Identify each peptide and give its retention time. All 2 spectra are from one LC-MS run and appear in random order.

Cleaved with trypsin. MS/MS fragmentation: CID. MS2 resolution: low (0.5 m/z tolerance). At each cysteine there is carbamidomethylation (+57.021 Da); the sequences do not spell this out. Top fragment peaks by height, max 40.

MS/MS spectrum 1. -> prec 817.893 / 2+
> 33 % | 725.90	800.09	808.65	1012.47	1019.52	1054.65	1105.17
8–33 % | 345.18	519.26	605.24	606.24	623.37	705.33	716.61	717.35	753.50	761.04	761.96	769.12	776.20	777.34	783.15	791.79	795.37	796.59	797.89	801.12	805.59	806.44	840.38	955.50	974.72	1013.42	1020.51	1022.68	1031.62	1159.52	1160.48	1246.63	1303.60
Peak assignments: {"519.26": "y5", "606.24": "y6 +S", "753.50": "y7 +F", "840.38": "y8 +S", "955.50": "y9 +D", "1012.47": "y10 +G", "1159.52": "y11 +F", "1246.63": "y12 +S", "1303.60": "y13 +G", "725.90": "y14^2 +F", "623.37": "b6", "795.37": "b8 +GD", "605.24": "b6-18", "808.65": "precursor-18^2", "1013.42": "y10+i", "1160.48": "y11+i"}
Interpretation: LAFGSFGDSFSGTSVR (high, 99%)
Retention time: 65.4 min

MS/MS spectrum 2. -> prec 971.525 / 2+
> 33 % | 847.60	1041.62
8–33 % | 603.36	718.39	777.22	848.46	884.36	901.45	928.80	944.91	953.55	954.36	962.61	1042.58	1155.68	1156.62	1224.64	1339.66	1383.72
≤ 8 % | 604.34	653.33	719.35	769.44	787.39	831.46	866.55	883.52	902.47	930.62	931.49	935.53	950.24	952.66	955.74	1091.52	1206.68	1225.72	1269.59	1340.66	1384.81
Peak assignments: {"603.36": "y5", "718.39": "y6 +D", "831.46": "y7 +I", "1041.62": "y9 +PL", "1155.68": "y10 +N", "1383.72": "y12 +DL", "847.60": "y15^2 +PNV", "787.39": "b7", "901.45": "b8 +N", "1224.64": "b11 +PLI", "1339.66": "b12 +D", "769.44": "b7-18", "883.52": "b8-18", "884.36": "b8-17", "1206.68": "b11-18", "962.61": "precursor-18^2", "604.34": "y5+i", "719.35": "y6+i", "902.47": "b8+i", "1042.58": "y9+i", "1156.62": "y10+i", "1225.72": "b11+i", "1340.66": "b12+i", "1384.81": "y12+i"}
Interpretation: FTPNVDLNPLIDPLFAR (high, 99%)
Retention time: 87.5 min